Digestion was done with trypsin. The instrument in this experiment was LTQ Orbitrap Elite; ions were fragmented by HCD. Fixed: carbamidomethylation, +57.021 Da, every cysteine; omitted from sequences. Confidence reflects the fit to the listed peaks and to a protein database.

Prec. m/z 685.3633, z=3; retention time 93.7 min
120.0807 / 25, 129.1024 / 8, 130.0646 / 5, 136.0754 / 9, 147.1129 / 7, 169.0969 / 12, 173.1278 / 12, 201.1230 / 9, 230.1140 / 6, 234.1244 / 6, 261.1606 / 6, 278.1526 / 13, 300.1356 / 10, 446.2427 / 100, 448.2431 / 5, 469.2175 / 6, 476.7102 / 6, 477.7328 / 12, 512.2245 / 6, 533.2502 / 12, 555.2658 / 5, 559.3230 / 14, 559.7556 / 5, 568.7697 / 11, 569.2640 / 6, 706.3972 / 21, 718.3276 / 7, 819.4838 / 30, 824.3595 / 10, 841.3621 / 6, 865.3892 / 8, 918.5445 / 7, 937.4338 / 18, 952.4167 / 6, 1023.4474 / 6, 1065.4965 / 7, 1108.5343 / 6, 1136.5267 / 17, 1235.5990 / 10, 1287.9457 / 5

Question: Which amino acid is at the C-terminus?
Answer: K (lysine).

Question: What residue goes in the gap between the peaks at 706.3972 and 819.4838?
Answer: Taking the difference yields 113.0866, in agreement with leucine or isoleucine (L/I), residue mass 113.0841.

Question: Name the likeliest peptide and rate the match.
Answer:
1. LSSSRYQDQAVLFIPAMK - 99%

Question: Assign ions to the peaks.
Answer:
immonium F	120.0807
y1-H2O	129.1024
immonium Y	136.0754
y1	147.1129
PA internal	169.0969
a2	173.1278
b2	201.1230
LF internal	261.1606
y2	278.1526
PAM internal	300.1356
y4	446.2427
b8^2	469.2175
b9^2	533.2502
y5	559.3230
b10^2	568.7697
y6	706.3972
y7	819.4838
y8	918.5445
b8	937.4338
b9	1065.4965
a10	1108.5343
b10	1136.5267
b11	1235.5990

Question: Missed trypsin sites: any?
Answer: Count: 1. Location: after R5.

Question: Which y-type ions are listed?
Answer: y1, y2, y4, y5, y6, y7 and y8.

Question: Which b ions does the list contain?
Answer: b2, b8, b9, b10 and b11.

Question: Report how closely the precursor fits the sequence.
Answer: Theoretical m/z = 685.3628, thus error = +0.7 ppm.